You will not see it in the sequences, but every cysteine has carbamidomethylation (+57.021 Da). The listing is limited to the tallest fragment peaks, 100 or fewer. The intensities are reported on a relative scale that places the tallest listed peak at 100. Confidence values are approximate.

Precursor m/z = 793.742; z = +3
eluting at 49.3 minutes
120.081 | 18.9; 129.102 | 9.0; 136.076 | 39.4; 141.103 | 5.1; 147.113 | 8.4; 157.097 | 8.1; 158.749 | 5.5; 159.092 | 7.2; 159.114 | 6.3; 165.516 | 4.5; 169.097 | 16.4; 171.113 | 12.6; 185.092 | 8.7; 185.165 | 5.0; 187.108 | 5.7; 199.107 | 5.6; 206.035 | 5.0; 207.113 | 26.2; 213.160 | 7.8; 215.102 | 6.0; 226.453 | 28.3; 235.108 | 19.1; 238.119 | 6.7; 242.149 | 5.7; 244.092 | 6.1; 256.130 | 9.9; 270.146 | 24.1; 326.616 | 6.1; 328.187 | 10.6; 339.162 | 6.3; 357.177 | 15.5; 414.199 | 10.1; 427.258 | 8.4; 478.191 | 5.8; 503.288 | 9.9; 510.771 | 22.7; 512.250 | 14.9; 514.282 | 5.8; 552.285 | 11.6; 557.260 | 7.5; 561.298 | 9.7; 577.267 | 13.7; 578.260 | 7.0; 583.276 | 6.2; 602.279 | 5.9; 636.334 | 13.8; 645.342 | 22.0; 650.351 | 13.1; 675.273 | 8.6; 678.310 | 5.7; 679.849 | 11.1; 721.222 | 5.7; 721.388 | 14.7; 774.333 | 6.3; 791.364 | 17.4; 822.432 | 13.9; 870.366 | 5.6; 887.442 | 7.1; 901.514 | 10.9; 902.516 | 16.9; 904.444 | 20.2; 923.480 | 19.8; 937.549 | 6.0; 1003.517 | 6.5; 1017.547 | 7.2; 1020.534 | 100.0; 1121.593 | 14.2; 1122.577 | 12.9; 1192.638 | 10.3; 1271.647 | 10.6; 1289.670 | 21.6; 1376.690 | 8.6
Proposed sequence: AYENVDVLVSPATPTTAFGLGEK, 0.99
Calculated monoisotopic mass: 2378.2006 Da
Share of listed intensity explained: 77%
Bond coverage: 16 of 22
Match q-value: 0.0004
Stretches of unproven order: A1-Y2, E3-N4, D6-V7, G19-E22
Explained peaks: y10 1020.53 | imm. Y 136.08 | a2 207.11 | internal-PAT 270.15 | y10²⁺ 510.77 | y13²⁺ 645.34 | y13 1289.67 | b8 904.44 | y9 923.48 | b2 235.11 | imm. F 120.08 | b7 791.36 | internal-PA 169.10 | internal-SPAT 357.18 | y7 721.39 | y11 1121.59 | y8 822.43 | y13-H2O²⁺ 636.33 | b5 577.27 | y6 650.35 | internal-GL 171.11 | y11-H2O²⁺ 552.29 | y14-H2O²⁺ 679.85 | y13-H2O 1271.65 | internal-DVL 328.19 | y12 1192.64 | y5 503.29 | internal-SPA 256.13 | y11²⁺ 561.30 | y1-H2O 129.10 | internal-SP 185.09 | y14 1376.69 | b6-NH3 675.27 | internal-VDVL 427.26 | y1 147.11 | internal-SP-CO 157.10 | internal-VL 213.16 | internal-SPA-H2O 238.12 | b9 1003.52 | internal-VS-CO 159.11 | b7-NH3 774.33 | internal-EN 244.09 | internal-VD 215.10 | b4 478.19 | internal-VS 187.11 | internal-TP 199.11 | internal-PA-CO 141.10 | internal-VL-CO 185.17

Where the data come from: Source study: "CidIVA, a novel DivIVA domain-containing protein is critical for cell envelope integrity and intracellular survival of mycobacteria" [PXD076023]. The study examines the function of DivIVA-domain proteins of Mycobacterium smegmatis, here the interaction partners of Msm5083 in lipid biogenesis. Anti-FLAG immunoprecipitates from a strain expressing 3XFLAG-tagged Msm5083 and from a control strain carrying the empty 3XFLAG vector, both grown 12 h, were compared in four biological replicates each. FLAG immunoprecipitation from cell lysates; reduction with TCEP, alkylation with iodoacetamide, trypsin digestion 16 h at 37 °C, C18 cleanup; LC-MS/MS on Orbitrap, Proteome Discoverer results. Recorded for this sample: organism: Mycobacterium smegmatis; material: cell lysate immunoprecipitate; treatment: anti-FLAG pull-down; time: 12 h growth. The proteins had been digested by trypsin. Spectra were acquired by HCD fragmentation; the instrument was orbitrap.